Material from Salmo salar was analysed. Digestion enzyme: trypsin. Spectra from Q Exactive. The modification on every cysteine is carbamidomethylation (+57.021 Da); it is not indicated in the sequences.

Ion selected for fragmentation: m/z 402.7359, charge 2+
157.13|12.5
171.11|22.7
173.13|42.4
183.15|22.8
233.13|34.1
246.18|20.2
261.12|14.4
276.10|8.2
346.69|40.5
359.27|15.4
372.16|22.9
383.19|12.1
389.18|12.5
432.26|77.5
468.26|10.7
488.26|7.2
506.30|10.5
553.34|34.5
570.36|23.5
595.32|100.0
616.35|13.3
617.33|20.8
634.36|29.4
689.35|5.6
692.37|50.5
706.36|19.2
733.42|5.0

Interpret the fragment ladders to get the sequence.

The precursor appears at m/z 402.7359 with charge 2+; its neutral mass is 803.457 Da.

y series, C-terminal end first, starting from the mass of water plus a proton (19.018):
y2 246.18: +227.16 = a gap that could be K + V
y3 359.27: +113.09 = L/I
y4 506.30: +147.03 = M(+15.99)
y5 634.36: +128.06 = Q
y6 733.42: +99.06 = V
Delta mass, final y ion to intact peptide (MH+): 71.04 = A

From these steps alone: AVQM(ox)L<gap 227.16>. L = Leu or Ile.

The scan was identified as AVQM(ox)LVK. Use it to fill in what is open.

227.16: VK, 227.163 by calculation
Whole peptide: calculated 803.458 Da, measured 803.457.

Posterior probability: 99%
Fragment ions: 171.11 b2 | 246.18 y2 | 359.27 y3 | 506.30 y4 | 570.36 y5-CH4SO | 617.33 y5-NH3 | 634.36 y5 | 733.42 y6